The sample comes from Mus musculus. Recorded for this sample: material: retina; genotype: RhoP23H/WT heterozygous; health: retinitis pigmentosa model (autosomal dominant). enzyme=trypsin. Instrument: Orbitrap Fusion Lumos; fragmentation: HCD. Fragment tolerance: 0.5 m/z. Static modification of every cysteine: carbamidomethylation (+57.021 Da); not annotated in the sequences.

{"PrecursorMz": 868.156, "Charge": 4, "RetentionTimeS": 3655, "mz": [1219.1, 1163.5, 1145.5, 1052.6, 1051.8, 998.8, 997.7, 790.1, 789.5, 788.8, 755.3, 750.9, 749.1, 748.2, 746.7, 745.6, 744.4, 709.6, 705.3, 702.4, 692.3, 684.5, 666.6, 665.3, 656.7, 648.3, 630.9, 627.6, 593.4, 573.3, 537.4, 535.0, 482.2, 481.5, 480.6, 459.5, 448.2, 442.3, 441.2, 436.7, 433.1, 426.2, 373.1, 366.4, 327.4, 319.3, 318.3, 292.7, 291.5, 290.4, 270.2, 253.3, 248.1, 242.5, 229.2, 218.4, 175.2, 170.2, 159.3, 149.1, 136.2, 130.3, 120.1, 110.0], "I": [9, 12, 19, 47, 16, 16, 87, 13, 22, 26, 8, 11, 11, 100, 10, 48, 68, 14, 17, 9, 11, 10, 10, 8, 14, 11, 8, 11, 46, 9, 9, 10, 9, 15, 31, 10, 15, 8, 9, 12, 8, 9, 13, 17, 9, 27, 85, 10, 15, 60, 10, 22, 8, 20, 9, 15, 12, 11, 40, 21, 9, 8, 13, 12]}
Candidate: WMYPGDGPLQSNDKEQLQAGWSVHPGAQTDR selected as M+1 [50%] or WMYPGDGPLQSNDKEQLQAGWSVHPGAQ[Deamidated]TDR [20%] or WMYPGDGPLQSN[Deamidated]DKEQLQAGWSVHPGAQTDR [5%] or another sequence or form [25%]
Measured neutral mass: 3468.595 Da (M+1 peak)
Peak annotations, assuming the first: 318.3 b2 | 744.4 y7 | 290.4 y2 | 159.3 immonium W | 789.5 b7-H2O | 1145.5 b10 | 373.1 y7++ | 175.2 y1 | 110.0 immonium H | 627.6 y11++ or y17+++ | 136.2 immonium Y